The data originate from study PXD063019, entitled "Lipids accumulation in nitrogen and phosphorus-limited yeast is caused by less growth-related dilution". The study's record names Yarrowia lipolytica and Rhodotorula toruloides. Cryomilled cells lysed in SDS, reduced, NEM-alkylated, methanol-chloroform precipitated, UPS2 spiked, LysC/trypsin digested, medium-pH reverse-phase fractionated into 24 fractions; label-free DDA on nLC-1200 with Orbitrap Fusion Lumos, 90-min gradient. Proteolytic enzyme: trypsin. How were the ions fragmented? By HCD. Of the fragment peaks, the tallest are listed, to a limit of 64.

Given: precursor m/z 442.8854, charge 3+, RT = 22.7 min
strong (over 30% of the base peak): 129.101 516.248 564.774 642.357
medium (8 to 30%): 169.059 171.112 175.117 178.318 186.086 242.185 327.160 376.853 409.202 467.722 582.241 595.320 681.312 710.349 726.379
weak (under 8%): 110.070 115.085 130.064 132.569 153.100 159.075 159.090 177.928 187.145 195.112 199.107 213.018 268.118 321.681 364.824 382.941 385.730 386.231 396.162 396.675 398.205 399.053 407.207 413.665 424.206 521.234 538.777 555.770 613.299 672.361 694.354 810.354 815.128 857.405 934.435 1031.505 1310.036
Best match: TPPPSHDSSFVR, 99%
Calculated mass: 1325.6364 Da; Organism: Rhodotorula toruloides; Neutral mass: 1325.634 Da
Annotation:
  110.070 imm H
  171.112 a2
  175.117 y1
  199.107 b2
  376.853 y10+++
  409.202 y11+++
  424.206 y7++
  467.722 y8++
  516.248 y9++
  555.770 y10-H2O++
  564.774 y10++
  595.320 y5
  613.299 y11++
  710.349 y6
  934.435 y8